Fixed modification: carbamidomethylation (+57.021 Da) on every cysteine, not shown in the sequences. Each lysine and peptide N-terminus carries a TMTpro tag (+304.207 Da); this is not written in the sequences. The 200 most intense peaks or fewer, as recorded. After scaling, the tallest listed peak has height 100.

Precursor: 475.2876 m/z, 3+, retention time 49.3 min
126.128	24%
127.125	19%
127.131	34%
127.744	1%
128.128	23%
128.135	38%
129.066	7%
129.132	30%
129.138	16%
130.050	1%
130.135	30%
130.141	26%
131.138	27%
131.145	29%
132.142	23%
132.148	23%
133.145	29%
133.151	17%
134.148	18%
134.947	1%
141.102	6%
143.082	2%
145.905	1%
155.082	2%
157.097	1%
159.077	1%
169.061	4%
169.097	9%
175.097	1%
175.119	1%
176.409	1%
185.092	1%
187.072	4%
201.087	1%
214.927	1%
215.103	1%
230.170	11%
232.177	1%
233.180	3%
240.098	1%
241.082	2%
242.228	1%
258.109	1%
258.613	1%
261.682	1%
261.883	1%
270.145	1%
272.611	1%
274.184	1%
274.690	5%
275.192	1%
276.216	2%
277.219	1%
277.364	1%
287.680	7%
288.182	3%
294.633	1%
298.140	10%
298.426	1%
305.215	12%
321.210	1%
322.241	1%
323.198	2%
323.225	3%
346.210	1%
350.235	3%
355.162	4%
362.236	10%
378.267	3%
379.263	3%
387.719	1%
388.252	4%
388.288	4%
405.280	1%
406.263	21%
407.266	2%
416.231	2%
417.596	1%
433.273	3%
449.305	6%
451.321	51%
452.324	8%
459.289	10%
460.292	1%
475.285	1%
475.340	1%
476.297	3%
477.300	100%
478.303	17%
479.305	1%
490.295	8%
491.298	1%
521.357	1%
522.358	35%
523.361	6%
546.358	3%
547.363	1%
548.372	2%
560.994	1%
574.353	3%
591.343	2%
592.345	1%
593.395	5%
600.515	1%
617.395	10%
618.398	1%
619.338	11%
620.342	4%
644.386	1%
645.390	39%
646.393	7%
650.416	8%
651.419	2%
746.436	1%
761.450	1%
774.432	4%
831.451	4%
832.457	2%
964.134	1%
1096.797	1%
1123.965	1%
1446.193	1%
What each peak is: reporter (126.128) | reporter (127.125) | reporter (127.131) | reporter (128.128) | reporter (128.135) | internal-GA (129.066) | reporter (129.132) | reporter (129.138) | reporter (130.135) | reporter (130.141) | reporter (131.138) | reporter (131.145) | reporter (132.142) | reporter (132.148) | reporter (133.145) | reporter (133.151) | reporter (134.148) | internal-AP-CO (141.102) | internal-AA (143.082) | internal-EG-CO (159.077) | internal-EG-H2O (169.061) | internal-AP (169.097) | internal-EG (187.072) | internal-AE (201.087) | internal-AEG-H2O (240.098) | internal-AEG (258.109) | y2++ (261.682) | internal-PAE (298.140) | whole tag (305.215) | internal-PAEG (355.162) | a1+ (378.267) | b1+ (406.263) | b1+ isotope (407.266) | a2+ (449.305) | y1+ (451.321) | y1+ isotope (452.324) | b2-H2O+ (459.289) | b2-H2O+ isotope (460.292) | p+++ (475.285) | b2+ (477.300) | b2+ isotope (478.303) | b2+ 2nd isotope (479.305) | y2+ (522.358) | y2+ isotope (523.361) | a3+ (546.358) | a3+ isotope (547.363) | b3+ (574.353) | y3+ (593.395) | a4+ (617.395) | a4+ isotope (618.398) | b4+ (645.390) | b4+ isotope (646.393) | y4+ (650.416) | y4+ isotope (651.419) | a5+ (746.436) | y5-H2O+ (761.450) | b5+ (774.432) | b6+ (831.451) | b6+ isotope (832.457)
Proposed peptides: {"TAPAEGAAK": "very high, 99%"}
Theoretical neutral mass: 1422.8328 Da
Intensity explained: 86%
Protein match: G protein-regulated inducer of neurite outgrowth 1 (Gprin1, A0A8I6AJM0)
Observed mass: 1422.841 Da
Stretches of unproven order: none

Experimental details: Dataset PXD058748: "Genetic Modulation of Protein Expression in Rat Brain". Species of origin: Rattus norvegicus. Digested with trypsin. Instrument: Orbitrap Fusion (fragmentation by HCD).